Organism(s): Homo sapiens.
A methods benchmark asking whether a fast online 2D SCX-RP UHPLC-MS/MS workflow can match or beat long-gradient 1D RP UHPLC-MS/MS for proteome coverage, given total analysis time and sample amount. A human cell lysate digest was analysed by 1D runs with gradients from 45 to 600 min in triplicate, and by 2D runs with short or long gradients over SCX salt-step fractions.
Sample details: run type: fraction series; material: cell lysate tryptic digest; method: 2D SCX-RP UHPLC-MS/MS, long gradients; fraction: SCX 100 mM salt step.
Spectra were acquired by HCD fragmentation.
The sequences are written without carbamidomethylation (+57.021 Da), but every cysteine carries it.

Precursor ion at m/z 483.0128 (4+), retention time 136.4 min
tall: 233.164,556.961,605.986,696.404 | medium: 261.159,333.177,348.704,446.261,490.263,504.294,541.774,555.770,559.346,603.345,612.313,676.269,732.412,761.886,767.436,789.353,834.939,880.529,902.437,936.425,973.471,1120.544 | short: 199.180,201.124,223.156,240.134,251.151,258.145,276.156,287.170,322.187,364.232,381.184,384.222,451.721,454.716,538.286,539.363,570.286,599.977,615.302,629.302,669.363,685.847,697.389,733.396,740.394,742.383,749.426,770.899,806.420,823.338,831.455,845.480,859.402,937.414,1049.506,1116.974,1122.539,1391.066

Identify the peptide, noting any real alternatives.
LFGSDRMELLAHLLGEK [very high]

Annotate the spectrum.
{"276.156": "y2", "333.177": "y3", "446.261": "y4", "559.346": "y5", "696.404": "y6", "348.704": "y6 2+", "767.436": "y7", "384.222": "y7 2+", "880.529": "y8", "806.420": "y14 2+", "834.939": "y15 2+", "556.961": "y15 3+", "605.986": "y16 3+", "261.159": "b2", "936.425": "b8", "1049.506": "b9", "685.847": "b12 2+", "742.383": "b13 2+", "258.145": "y2-H2O", "749.426": "y7-H2O", "233.164": "a2", "223.156": "internal-HL-CO", "251.151": "internal-HL", "322.187": "internal-LAH", "364.232": "internal-HLL"}

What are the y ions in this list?
y2, y3, y4, y5, y6, y7, y8, y14, y15 and y16.

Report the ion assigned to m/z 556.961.
Identity of m/z 556.961: y15 3+ - the last 15 residues (GSDRMELLAHLLGEK), charge 3+.

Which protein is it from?
Glutathione S-transferase kappa 1 (GSTK1, Q9Y2Q3), residues 197 to 213.